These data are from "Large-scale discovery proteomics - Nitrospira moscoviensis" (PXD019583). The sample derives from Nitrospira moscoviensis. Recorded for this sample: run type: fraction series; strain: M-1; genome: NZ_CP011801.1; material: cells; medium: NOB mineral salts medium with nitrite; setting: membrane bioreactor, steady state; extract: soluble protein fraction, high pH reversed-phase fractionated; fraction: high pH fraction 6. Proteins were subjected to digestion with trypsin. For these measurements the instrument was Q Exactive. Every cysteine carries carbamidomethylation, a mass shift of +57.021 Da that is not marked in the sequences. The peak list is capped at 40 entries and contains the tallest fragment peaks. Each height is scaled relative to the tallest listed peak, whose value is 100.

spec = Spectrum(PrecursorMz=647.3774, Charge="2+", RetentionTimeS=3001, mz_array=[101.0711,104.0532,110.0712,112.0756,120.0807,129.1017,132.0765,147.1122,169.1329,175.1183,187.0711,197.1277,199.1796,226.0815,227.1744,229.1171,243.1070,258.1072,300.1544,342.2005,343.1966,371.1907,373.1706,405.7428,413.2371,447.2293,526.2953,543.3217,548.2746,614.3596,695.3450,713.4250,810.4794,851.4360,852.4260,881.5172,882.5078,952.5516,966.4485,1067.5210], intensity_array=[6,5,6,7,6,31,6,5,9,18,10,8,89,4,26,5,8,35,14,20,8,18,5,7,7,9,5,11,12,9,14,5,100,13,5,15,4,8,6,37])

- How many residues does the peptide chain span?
  Its length is 13 residues.

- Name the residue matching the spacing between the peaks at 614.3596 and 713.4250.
  The separation is 99.0654, consistent with valine (V) at residue mass 99.0684.

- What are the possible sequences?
  LIDAAPVAPSAIR
Assignment confidence: 0.99

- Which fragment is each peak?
  y8+ 810.4794
a2+ 199.1796
int DAA 258.1072
b2+ 227.1744
b3+ 342.2005
y1+ 175.1183
int IDAA 371.1907
y9+ 881.5172
int IDA 300.1544
y5+ 543.3217
int DA 187.0711
y6+ 614.3596
int PV-CO 169.1329
y10+ 952.5516
int PV 197.1277
b4+ 413.2371
y8++ 405.7428
y7+ 713.4250
int ID 229.1171
y5-NH3+ 526.2953